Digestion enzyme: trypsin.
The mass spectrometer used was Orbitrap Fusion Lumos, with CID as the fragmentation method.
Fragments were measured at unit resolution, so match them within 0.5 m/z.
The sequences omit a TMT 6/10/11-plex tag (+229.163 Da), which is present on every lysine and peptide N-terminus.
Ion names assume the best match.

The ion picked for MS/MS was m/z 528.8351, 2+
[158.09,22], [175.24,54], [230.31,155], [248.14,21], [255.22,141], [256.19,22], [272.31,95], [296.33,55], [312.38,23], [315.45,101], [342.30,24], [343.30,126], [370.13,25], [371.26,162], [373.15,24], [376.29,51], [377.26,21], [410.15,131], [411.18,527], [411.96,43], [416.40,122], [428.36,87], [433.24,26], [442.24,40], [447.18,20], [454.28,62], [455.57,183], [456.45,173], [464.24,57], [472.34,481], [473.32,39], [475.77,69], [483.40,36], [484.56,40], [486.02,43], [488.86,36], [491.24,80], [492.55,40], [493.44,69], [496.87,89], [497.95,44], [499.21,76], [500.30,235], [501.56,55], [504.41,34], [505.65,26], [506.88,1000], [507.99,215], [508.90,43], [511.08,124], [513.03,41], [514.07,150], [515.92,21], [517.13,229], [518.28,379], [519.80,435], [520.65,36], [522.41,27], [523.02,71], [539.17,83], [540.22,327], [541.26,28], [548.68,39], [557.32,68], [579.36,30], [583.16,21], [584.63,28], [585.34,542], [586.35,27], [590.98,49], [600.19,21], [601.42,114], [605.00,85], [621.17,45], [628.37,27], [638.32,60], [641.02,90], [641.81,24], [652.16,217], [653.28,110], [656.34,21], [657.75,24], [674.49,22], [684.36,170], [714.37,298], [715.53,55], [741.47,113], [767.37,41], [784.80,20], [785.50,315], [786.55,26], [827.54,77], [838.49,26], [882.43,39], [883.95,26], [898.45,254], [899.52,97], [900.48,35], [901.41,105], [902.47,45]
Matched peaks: 175.24 y(1) +R | 272.31 y(2) +P | 373.15 y(3) +T | 472.34 y(4) +V | 601.42 y(5) +E | 714.37 y(6) +L | 343.30 b(1) +L | 585.34 b(3) +LE | 684.36 b(4) +V | 785.50 b(5) +T | 158.09 y(1)-NH3 | 255.22 y(2)-NH3 | 454.28 y(4)-H2O | 428.36 a(2) | 557.32 a(3) | 519.80 precursor-H2O++ | 473.32 y(4) isotope | 586.35 b(3) isotope | 715.53 y(6) isotope | 786.55 b(5) isotope
Candidates:
1. LLEVTPR	confident, 99%
PTMs: only the fixed ones
Neutral mass: 1055.656 Da
Residues the ladder does not order: none